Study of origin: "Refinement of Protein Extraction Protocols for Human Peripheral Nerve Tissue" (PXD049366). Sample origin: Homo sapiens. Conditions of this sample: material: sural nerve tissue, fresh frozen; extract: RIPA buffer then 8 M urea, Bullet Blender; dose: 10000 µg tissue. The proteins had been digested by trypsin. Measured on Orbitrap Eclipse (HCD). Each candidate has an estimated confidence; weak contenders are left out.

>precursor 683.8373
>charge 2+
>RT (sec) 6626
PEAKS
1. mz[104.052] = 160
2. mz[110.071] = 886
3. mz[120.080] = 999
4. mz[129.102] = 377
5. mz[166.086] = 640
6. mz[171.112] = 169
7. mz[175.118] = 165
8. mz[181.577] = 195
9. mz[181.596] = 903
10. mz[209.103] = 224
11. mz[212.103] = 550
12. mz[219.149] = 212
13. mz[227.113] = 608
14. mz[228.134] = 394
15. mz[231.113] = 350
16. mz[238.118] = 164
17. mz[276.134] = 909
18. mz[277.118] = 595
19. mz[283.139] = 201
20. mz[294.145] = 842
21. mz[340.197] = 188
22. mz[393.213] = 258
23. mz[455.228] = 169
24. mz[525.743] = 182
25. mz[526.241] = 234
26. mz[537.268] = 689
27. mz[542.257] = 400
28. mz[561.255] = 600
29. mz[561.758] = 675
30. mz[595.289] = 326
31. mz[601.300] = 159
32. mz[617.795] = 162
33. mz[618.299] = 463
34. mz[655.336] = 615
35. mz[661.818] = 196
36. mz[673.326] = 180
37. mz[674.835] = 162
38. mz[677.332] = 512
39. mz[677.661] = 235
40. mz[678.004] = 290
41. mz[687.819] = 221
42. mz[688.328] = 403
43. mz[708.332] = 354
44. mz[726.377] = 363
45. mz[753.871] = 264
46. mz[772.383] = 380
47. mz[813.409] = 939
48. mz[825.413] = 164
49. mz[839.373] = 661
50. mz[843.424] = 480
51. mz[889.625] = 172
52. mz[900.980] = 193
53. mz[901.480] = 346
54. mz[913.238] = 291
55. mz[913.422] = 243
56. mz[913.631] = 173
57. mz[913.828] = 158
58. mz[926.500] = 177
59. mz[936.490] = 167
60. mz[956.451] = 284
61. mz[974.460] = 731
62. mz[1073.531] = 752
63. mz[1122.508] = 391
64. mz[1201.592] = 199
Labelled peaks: y1 +F at 166.086, y2 +Q at 294.145, y3 +V at 393.213, y5 +AM at 595.289, b2 +IG at 171.112, b8 at 772.383, b9 +A at 843.424, b10 +M at 974.460, b11 +V at 1073.531, b12 +Q at 1201.592, y2-H2O at 276.134, y2-NH3 at 277.118, y6-NH3 at 677.332, b9-H2O at 825.413, b10-H2O at 956.451, precursor-H2O 2+ at 674.835, Imm-M at 104.052, Imm-F at 120.080
Rank 1: IGTDGTQVAMVQF
Probability: 0.99
Next best: none close
Modifications: none | Calculated monoisotopic mass: 1365.6599 Da | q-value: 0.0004 | Protein's organism: Homo sapiens | Observed mass: 1365.660 Da | Residues the ladder does not order: I1-G2, T3-V8